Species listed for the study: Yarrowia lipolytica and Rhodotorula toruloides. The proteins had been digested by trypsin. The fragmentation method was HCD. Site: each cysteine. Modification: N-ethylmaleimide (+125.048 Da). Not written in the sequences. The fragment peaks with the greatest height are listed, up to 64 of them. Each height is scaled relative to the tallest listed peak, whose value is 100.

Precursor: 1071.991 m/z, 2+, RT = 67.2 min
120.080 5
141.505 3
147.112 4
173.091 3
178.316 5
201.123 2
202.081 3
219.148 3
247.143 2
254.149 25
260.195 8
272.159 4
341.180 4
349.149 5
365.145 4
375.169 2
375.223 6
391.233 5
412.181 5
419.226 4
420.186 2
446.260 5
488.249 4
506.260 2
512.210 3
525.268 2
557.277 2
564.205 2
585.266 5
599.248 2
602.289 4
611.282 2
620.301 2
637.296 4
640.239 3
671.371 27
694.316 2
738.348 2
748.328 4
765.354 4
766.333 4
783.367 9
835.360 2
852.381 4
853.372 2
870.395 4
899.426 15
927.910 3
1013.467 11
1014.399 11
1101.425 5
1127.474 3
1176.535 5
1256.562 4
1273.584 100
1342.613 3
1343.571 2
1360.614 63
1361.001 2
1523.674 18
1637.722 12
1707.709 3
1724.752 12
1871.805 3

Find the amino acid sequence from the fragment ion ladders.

At charge 2+, a precursor m/z of 1071.991 gives a neutral mass of 2141.967 Da.

y series from the C-terminal end, starting value H2O + H+ (19.018):
y1 147.112: +128.094 = K
y2 260.195: +113.083 = L/I
y3 375.223: +115.028 = D
y4 446.260: +71.037 = A
y6 671.371: +225.111 = a gap consistent with P + Q
y7 899.426: +228.055 = C(+125.05)
y8 1013.467: +114.041 = N
y9 1176.535: +163.068 = Y
y10 1273.584: +97.049 = P
y11 1360.614: +87.030 = S
y12 1523.674: +163.060 = Y
y13 1637.722: +114.048 = N
y14 1724.752: +87.030 = S
y15 1871.805: +147.053 = F
From the last y ion up to MH+: 271.17 = a stretch of undetermined residues

Series: b; read from: N-terminus; start: a proton (1.007):
b2 173.091: +172.084 = a gap consistent with A + T
b3 272.159: +99.068 = V
b4 419.226: +147.067 = F
b5 506.260: +87.034 = S
b6 620.301: +114.041 = N
b7 783.367: +163.066 = Y
b8 870.395: +87.028 = S

These singly charged ions give only part of the sequence: <172.084>VFSNYSPYNC<225.111>ADLK. Any L could be I.

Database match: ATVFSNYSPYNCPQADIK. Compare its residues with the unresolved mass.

AT weighs 172.085, for the gap of 172.084.
PQ weighs 225.111, for the gap of 225.111.
The peptide's calculated mass is 2141.973 Da.

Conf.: almost certain, 99%
Explained peaks:
y1+	147.11
y2+	260.20
y3+	375.22
y4+	446.26
y6+	671.37
y7+	899.43
y8+	1013.47
y9+	1176.54
y10+	1273.58
y10++	637.30
y11+	1360.61
y12+	1523.67
y13+	1637.72
y14+	1724.75
y15+	1871.81
b2+	173.09
b3+	272.16
b4+	419.23
b5+	506.26
b6+	620.30
b7+	783.37
b8+	870.40
y10-NH3+	1256.56
y11-H2O+	1342.61
y14-NH3+	1707.71
y15-NH3++	927.91
b3-H2O+	254.15
b5-H2O+	488.25
b6-H2O+	602.29
b7-H2O+	765.35
b7-NH3+	766.33
b8-H2O+	852.38
b8-NH3+	853.37
a4+	391.23
internal TV	201.12
internal SN	202.08
internal VF-CO	219.15
internal VF	247.14
internal FSN	349.15
internal SNY	365.15
internal PQAD	412.18
internal FSNY	512.21
internal PQADI	525.27
immonium F	120.08